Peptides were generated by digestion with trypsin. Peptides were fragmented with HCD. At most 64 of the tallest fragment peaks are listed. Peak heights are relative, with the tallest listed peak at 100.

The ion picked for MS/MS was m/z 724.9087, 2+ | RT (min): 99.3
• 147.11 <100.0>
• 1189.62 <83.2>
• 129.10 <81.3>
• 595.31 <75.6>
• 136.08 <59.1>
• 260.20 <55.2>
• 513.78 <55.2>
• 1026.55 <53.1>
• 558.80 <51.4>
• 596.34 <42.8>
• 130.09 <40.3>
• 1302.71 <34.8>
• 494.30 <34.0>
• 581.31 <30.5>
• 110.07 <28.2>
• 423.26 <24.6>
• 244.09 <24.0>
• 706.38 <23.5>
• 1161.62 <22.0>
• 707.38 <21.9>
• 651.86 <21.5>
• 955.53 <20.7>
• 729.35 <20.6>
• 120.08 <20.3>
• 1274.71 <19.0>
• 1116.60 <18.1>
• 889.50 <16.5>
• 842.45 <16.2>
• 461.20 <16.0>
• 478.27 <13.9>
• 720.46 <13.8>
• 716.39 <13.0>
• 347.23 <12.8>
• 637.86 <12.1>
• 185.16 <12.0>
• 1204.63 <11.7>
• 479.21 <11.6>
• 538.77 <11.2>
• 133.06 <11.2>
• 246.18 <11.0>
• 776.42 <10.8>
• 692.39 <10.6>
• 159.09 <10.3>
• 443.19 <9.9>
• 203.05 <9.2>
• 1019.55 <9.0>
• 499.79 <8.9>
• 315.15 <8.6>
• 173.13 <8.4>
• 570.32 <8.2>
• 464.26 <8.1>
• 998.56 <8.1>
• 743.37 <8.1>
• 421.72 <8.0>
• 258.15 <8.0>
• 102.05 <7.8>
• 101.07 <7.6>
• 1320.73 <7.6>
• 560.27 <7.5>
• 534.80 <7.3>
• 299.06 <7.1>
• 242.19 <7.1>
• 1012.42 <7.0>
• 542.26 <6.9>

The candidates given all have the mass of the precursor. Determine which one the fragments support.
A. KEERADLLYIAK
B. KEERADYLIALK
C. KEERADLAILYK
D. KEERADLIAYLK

Candidate D.

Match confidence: secure, 99%
Fragment assignments:
102.05  E immonium
129.10  y(1)-H2O
130.09  y(1)-NH3
136.08  Y immonium
147.11  y(1)
242.19  y(2)-H2O
258.15  b(2)
260.20  y(2)
421.72  b(7)++
423.26  y(3)
478.27  b(8)++
494.30  y(4)
513.78  b(9)++
595.31  b(10)++
596.34  y(10)++
651.86  b(11)++
716.39  p-NH3++
720.46  y(6)
729.35  b(6)
889.50  y(8)-NH3
955.53  b(8)
998.56  a(9)
1026.55  b(9)
1189.62  b(10)
1274.71  a(11)
1302.71  b(11)
1320.73  y(11)